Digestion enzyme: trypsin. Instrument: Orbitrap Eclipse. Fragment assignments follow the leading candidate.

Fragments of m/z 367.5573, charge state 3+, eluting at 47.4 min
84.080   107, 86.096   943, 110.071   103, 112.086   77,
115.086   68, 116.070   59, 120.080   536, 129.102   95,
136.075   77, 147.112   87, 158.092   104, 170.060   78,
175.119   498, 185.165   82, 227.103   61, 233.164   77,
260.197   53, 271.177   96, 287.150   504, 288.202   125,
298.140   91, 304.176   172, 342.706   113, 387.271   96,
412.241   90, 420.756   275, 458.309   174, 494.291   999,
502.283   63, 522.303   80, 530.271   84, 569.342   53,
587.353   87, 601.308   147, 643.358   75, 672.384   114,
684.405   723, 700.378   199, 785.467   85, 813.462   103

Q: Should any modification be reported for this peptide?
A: The answer is no.

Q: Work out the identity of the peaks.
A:
- 494.291: y8++
- 86.096: Imm-L/I
- 684.405: y6
- 120.080: Imm-F
- 175.119: y1
- 420.756: y7++
- 458.309: y4
- 304.176: int. FR
- 288.202: y2
- 342.706: y6++
- 158.092: y1-NH3
- 813.462: b7
- 387.271: y3
- 271.177: y2-NH3
- 298.140: int. PEA
- 412.241: y7-NH3++
- 587.353: y5
- 785.467: a7
- 530.271: int. FRPE
- 233.164: a2
- 112.086: Imm-R-NH3
- 643.358: b5
- 227.103: int. PE
- 569.342: y5-H2O

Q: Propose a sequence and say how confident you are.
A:
#1 LFRPEAVLR | secure

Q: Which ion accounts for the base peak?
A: The m/z 494.291 peak is y8++, meaning the last 8 residues (FRPEAVLR), charge 2+.

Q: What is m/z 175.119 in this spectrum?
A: m/z 175.119, ion y1, the last residue (R), charge 1+.